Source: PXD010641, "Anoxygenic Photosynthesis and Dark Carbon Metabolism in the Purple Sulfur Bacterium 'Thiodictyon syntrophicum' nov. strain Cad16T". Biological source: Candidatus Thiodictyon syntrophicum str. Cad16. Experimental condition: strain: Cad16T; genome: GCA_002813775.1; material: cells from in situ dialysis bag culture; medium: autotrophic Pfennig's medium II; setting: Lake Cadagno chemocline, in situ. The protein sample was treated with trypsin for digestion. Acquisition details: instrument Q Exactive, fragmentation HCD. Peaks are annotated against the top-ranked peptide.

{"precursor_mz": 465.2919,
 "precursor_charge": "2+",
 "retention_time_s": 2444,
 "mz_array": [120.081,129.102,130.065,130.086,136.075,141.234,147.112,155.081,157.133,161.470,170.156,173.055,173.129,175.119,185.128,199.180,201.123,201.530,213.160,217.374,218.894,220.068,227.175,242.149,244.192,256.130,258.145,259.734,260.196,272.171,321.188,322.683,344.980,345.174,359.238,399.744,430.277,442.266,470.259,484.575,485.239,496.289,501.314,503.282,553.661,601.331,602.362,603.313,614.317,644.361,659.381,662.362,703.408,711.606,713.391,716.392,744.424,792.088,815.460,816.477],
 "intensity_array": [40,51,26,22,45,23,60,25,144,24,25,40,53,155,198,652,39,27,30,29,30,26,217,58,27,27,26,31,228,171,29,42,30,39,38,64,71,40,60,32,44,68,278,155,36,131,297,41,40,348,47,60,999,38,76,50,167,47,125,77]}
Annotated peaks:
mz,ion
157.133,int. AL-CO
175.119,y1
185.128,int. AL
199.180,a2
227.175,b2
345.174,int. TTAA
359.238,y3
399.744,y8-H2O++
430.277,y4
501.314,y5
602.362,y6
703.408,y7
Peptide: LLTTAALAR (secure, 99%)
Modifications: none; Molecular formula: C41H76N12O12; Backbone bonds with an ion: 6 of 8; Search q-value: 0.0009; Organism: Candidatus Thiodictyon; Observed mass: 928.569 Da; Residues whose order the peaks leave open: L7-A8